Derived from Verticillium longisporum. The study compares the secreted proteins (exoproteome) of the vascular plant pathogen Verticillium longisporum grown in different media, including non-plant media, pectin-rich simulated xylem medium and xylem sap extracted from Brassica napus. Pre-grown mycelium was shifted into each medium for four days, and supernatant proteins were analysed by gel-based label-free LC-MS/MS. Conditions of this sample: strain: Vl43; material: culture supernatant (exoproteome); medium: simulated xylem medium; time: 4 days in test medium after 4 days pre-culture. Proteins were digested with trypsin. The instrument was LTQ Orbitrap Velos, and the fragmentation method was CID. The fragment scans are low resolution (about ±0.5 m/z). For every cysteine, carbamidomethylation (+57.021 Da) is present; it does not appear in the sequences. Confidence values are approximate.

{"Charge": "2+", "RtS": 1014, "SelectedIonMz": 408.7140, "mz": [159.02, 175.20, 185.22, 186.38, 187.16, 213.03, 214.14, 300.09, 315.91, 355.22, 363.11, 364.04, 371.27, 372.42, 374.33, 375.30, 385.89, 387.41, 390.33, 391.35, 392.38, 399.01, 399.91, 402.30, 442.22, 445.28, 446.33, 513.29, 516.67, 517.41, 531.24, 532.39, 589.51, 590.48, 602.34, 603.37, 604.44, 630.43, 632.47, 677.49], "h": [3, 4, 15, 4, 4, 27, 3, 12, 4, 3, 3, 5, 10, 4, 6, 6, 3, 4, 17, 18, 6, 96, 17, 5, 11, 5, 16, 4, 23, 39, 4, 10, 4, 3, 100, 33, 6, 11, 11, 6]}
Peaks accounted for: 175.20 y_1 | 187.16 b_2 | 300.09 b_3 | 315.91 y_6²⁺ | 371.27 b_4 | 375.30 y_3 | 442.22 b_5 | 446.33 y_4 | 513.29 b_6 | 517.41 y_5 | 630.43 y_6
Candidate peptides:
1. DAIAAAQ[Deamidated]R (99%)
Mods: deamidation on Q7 | Formula: C33H57N11O13 | Monoisotopic mass: 815.4137 Da | Error: -0.3 ppm | Bonds covered: 6 of 7 | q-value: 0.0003 | Stretches of unproven order: D1-A2